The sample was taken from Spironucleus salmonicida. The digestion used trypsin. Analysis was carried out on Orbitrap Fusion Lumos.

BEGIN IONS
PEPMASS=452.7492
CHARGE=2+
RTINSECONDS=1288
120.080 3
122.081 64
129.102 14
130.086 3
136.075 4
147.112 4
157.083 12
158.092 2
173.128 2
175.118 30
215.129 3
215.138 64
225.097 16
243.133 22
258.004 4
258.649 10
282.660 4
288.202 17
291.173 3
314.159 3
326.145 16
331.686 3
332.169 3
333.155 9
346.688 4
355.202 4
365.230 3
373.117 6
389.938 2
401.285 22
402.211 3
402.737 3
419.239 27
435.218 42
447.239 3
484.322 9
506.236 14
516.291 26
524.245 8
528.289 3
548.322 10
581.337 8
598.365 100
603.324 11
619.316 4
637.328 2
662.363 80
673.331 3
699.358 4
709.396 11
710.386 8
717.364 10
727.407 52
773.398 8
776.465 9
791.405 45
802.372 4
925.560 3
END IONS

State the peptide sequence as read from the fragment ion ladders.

Precursor m/z = 452.7492, charge = 2+, neutral mass = 903.484 Da.

y ladder (C-terminus first), start = water + proton (19.018):
y1 175.118: +156.100 = R
y2 288.202: +113.084 = L/I
y3 401.285: +113.083 = L/I
y4 548.322: +147.037 = M(+15.99)
y5 662.363: +114.041 = N
y6 791.405: +129.042 = E
Last y ion to whole peptide (MH+): 113.09 = L/I

Assigned peptide LENM(ox)LLR, theoretical mass 903.485 Da. Telling L from I takes more than these masses.

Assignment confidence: secure
Explained peaks: 598.365 [y5-CH4SO] | 662.363 [y5] | 215.138 [a2] | 727.407 [y6-CH4SO] | 791.405 [y6] | 175.118 [y1] | 401.285 [y3] | 243.133 [b2] | 288.202 [y2] | 548.322 [y4] | 484.322 [y4-CH4SO] | 773.398 [y6-H2O] | 331.686 [y5++] | 158.092 [y1-NH3]
Looks chimeric with: SHTPTINSPPFR (3+, m/z 451.90): 225.097 [b2] | 326.145 [b3] | 419.239 [y3] | 516.291 [y4] | 524.245 [b5] | 603.324 [y5] | 637.328 [b6] | 717.364 [y6]